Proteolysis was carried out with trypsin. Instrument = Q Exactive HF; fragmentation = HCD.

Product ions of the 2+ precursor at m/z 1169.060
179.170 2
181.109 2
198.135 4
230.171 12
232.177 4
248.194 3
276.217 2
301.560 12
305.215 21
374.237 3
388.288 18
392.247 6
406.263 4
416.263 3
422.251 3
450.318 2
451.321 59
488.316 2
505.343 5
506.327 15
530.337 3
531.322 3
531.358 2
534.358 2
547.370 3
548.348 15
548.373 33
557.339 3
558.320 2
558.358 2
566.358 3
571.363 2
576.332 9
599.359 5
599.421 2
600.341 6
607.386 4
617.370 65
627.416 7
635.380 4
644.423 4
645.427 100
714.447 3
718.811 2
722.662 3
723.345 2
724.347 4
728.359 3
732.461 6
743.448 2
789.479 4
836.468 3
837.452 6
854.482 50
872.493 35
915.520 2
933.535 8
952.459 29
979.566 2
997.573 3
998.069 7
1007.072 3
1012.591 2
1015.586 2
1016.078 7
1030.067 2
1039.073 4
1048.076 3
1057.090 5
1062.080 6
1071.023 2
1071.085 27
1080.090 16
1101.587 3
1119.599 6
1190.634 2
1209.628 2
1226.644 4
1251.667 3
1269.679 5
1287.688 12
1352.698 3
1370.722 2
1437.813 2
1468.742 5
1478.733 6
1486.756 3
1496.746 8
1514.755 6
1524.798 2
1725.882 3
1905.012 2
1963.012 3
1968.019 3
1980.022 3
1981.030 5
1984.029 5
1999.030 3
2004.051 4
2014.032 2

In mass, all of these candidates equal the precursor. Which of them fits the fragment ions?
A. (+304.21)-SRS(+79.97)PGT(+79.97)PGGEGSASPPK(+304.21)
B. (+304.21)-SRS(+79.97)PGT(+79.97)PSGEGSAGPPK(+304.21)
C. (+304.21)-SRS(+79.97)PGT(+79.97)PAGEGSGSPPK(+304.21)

C
Matched b and y ions by option: 8 for A, 7 for B and 11 for C.

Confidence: 99%
What each peak is:
- tag ion, 305.215
- b1, 392.247
- y1, 451.321
- b2-H2O, 530.337
- b2-NH3, 531.322
- b2, 548.348
- y2, 548.373
- b3-H3PO4, 617.370
- y3-H2O, 627.416
- y3, 645.427
- y4-H2O, 714.447
- y4, 732.461
- y5, 789.479
- y7-H2O, 915.520
- y7, 933.535
- b6-H3PO4, 952.459
- y9-H2O, 1101.587
- y9, 1119.599
- y10, 1190.634
- y11-H2O, 1269.679
- y11, 1287.688
- y12-H3PO4, 1370.722
- y14-H3PO4, 1524.798